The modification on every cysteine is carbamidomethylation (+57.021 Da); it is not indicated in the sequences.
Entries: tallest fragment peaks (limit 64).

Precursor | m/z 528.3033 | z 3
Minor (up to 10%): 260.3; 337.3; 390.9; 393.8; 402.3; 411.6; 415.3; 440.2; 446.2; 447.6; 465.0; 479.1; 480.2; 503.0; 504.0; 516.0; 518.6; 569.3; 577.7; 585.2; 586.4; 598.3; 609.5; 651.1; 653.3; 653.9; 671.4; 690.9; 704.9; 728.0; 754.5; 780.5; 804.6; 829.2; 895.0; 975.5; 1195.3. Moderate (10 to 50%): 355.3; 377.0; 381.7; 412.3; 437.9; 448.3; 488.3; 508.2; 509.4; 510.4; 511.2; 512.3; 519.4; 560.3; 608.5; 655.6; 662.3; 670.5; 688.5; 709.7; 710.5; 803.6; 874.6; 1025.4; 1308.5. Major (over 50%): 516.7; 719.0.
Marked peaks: [(260.3, "y2 +IK"), (446.2, "y3 +W"), (560.3, "y4 +N"), (688.5, "y5 +Q"), (803.6, "y6 +D"), (402.3, "y6++"), (874.6, "y7 +A"), (437.9, "y7++"), (975.5, "y8 +T"), (488.3, "y8++"), (586.4, "y10++ +PV"), (728.0, "y13++ +LGL"), (412.3, "b4"), (509.4, "b5 +P"), (608.5, "b6 +V"), (709.7, "b7 +T"), (355.3, "b7++"), (780.5, "b8 +A"), (390.9, "b8++"), (448.3, "b9++ +D"), (512.3, "b10++ +Q"), (569.3, "b11++ +N"), (719.0, "b13++ +WI"), (670.5, "y5-H2O"), (381.7, "b8-H2O++"), (662.3, "b12++ or y12-H2O++"), (609.5, "b6 13C"), (710.5, "b7 13C"), (804.6, "y6 13C")]
Candidates, best first:
- KLGLPVTADQNWIK	99%
Modifications: none; Formula: C73H119N19O20; Calculated monoisotopic mass: 1581.8879 Da; Error: +0.1 ppm; Matched intensity: 62%; Bond coverage: 11 of 13; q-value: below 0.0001; Observed mass: 1581.888 Da; Order not fixed by the main ion series: L2-L4

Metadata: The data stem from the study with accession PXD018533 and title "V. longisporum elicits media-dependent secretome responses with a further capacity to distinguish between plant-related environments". The analysed material came from Verticillium longisporum. Proteins were proteolysed with trypsin. Fragmentation was carried out by CID, with LTQ Orbitrap Velos as the instrument. Fragment tolerance: 0.5 m/z.